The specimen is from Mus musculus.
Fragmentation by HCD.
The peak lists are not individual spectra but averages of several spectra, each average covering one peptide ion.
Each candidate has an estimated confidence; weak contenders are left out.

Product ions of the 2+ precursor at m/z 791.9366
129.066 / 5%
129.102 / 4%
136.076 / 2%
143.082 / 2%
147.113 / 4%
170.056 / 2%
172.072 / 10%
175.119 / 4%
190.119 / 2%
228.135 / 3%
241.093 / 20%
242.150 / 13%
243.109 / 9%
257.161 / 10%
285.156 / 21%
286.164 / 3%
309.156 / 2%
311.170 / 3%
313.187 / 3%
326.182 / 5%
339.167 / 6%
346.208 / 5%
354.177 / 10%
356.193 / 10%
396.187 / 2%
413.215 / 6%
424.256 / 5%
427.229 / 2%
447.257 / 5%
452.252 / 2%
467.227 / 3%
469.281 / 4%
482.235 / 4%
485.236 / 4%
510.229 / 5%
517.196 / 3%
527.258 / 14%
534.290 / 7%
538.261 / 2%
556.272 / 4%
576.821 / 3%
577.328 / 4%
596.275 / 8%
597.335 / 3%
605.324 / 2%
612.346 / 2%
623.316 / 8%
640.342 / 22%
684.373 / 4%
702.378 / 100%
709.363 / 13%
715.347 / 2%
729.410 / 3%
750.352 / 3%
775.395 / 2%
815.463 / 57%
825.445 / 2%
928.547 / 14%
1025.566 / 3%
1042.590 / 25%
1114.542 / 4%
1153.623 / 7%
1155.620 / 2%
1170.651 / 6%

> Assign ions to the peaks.
147.113 y1 +K, 346.208 y4 +GAA, 447.257 y5 +T, 534.290 y6 +S, 605.324 y7 +A, 702.378 y8 +P, 815.463 y9 +I, 928.547 y10 +I, 1042.590 y11 +N, 1170.651 y12 +Q, 129.102 y1-18, 684.373 y8-18, 1025.566 y11-17, 1153.623 y12-17, 576.821 y12-18^2, 612.346 y13-18^2, 129.066 internal GA, 143.082 internal AA, 228.135 internal NI, 243.109 internal QN, 356.193 internal QNI, 427.229 internal AQNI, 469.281 internal QNII, 485.236 internal PASTGA, 577.328 y12-18^2 M+1

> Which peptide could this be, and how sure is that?
1) GRGAAQNIIPASTGAAK	0.99

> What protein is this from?
Glyceraldehyde-3-phosphate dehydrogenase (Gapdh, P16858), residues 197 to 213.

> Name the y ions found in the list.
y1, y4, y5, y6, y7, y8, y9, y10, y11 and y12.

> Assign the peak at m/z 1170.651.
m/z 1170.651 = y12; the last 12 residues (QNIIPASTGAAK), charge 1+.